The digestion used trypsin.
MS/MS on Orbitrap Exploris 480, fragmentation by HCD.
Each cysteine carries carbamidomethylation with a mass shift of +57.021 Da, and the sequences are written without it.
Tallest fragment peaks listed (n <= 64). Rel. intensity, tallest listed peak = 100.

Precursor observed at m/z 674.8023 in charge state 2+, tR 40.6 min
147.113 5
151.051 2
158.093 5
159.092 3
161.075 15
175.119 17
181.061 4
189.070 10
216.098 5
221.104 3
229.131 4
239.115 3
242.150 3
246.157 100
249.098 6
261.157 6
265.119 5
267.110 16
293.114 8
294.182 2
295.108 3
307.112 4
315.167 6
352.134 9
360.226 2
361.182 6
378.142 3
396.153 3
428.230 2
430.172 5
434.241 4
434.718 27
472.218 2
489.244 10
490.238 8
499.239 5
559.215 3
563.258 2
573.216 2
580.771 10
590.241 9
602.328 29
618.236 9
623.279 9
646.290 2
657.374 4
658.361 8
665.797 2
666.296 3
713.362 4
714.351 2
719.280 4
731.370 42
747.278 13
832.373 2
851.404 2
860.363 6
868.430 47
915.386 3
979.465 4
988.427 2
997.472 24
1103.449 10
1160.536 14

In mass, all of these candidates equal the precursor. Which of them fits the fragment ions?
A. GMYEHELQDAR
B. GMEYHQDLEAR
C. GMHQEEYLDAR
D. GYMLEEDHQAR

Choice A, GMYEHELQDAR.

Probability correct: 0.99
Interpreted peaks: 158.093 (y1-17), 161.075 (a2), 175.119 (y1), 189.070 (b2), 229.131 (y2-17), 239.115 (internal EH-28), 242.150 (internal LQ), 246.157 (y2), 249.098 (internal EH-18), 265.119 (internal YE-28), 267.110 (internal EH), 293.114 (internal YE), 352.134 (b3), 361.182 (y3), 378.142 (internal EHE-18), 396.153 (internal EHE), 430.172 (internal YEH), 434.718 (y7^2), 472.218 (y4-17), 489.244 (y4), 490.238 (y8-18^2), 499.239 (y8^2), 559.215 (internal YEHE), 580.771 (y9^2), 590.241 (a5), 602.328 (y5), 618.236 (b5), 646.290 (y10^2), 665.797 (parent-18^2), 666.296 (parent-17^2), 713.362 (y6-18), 719.280 (a6), 731.370 (y6), 747.278 (b6), 832.373 (a7), 851.404 (y7-17), 860.363 (b7), 868.430 (y7), 979.465 (y8-18), 988.427 (b8), 997.472 (y8), 1103.449 (b9), 1160.536 (y9)